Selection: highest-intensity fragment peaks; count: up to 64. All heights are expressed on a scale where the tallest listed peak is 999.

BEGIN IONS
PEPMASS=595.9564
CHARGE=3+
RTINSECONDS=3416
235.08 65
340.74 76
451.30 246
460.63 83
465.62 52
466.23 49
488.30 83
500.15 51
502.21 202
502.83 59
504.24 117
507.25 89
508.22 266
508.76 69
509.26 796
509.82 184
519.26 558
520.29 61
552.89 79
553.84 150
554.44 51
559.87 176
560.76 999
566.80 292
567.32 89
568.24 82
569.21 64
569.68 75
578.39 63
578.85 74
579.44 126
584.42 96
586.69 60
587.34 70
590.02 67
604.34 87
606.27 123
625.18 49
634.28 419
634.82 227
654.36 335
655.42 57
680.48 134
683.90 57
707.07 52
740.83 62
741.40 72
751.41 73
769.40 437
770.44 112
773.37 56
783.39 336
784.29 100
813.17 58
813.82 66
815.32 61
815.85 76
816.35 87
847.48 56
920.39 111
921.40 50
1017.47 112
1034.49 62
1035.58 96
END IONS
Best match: [TMTpro]-VDSYPHEFSGGMR
Assignment confidence: 99%
Modified residues: a TMTpro tag on the N-terminus
Theoretical neutral mass: 1784.8477 Da
Share of listed intensity explained: 48%
Bond coverage: 9 of 12
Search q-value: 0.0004
Taxon: Streptomyces formicae
Measured neutral mass: 1784.847 Da
Order taken from the database: V1-D2, M12-R13
Fragment matches: 507.25 y5 | 654.36 y6 +F | 783.39 y7 +E | 920.39 y8 +H | 460.63 y8^2 | 1017.47 y9 +P | 509.26 y9^2 | 634.28 y11^2 +SY | 519.26 b2 +[TMTpro]-VD | 606.27 b3 +S | 769.40 b4 +Y | 502.21 b6^2 +PH | 566.80 b7^2 +E | 683.90 b9^2 +FS | 740.83 b11^2 +GG | 751.41 b4-H2O | 578.39 a3 | 520.29 b2 iso1 | 655.42 y6 iso1 | 770.44 b4 iso1 | 784.29 y7 iso1 | 921.40 y8 iso1

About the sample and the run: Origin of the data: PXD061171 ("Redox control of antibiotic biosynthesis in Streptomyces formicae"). Species: Streptomyces formicae. Conditions of this sample: material: whole-cell biomass; medium: SFM agar; time: 5 days growth. enzyme=trypsin. How were the spectra acquired? On Orbitrap Eclipse, using CID. Expect fragment mass errors of up to 0.5 m/z.